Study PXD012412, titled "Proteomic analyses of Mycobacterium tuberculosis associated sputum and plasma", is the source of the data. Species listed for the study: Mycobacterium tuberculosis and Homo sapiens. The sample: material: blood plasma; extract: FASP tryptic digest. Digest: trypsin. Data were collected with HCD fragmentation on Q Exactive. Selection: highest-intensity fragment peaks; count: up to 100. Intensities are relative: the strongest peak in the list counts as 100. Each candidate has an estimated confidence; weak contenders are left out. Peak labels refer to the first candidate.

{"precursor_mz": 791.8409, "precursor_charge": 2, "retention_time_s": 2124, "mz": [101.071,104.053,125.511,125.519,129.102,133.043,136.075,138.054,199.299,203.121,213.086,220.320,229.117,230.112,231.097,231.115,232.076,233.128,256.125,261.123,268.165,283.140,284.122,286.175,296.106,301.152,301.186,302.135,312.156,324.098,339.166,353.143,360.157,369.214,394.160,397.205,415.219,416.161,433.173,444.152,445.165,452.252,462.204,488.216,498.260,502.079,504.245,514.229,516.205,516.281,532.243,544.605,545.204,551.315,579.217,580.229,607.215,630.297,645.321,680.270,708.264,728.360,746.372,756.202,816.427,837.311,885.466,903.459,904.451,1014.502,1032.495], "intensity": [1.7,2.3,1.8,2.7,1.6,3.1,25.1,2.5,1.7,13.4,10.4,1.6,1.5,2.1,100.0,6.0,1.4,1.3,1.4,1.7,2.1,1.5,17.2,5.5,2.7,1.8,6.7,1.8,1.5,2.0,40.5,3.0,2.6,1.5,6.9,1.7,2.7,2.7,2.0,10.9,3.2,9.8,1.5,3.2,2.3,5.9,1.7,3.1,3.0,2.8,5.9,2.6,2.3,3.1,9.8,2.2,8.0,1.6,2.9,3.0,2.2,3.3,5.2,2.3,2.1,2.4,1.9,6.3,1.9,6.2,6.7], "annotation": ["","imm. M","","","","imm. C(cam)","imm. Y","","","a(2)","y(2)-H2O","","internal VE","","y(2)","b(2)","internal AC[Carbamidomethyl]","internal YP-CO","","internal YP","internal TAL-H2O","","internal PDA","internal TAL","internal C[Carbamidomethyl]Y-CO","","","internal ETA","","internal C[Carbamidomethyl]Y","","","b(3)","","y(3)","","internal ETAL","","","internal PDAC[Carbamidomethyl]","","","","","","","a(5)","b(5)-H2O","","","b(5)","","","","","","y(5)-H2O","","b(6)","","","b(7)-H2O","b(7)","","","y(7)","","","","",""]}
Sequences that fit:
#1 MVETALTPDAC[Carbamidomethyl]YPD: 0.99
Mods: carbamidomethylation on C11; Matched intensity: 60%; Cleavages seen: 7 of 13; Source protein: Immunoglobulin J chain (JCHAIN, P01591); Location: 146-159; Measured neutral mass: 1581.667 Da; Residues whose order the peaks leave open: M1-V2, T4-A5, P8-C11, P13-D14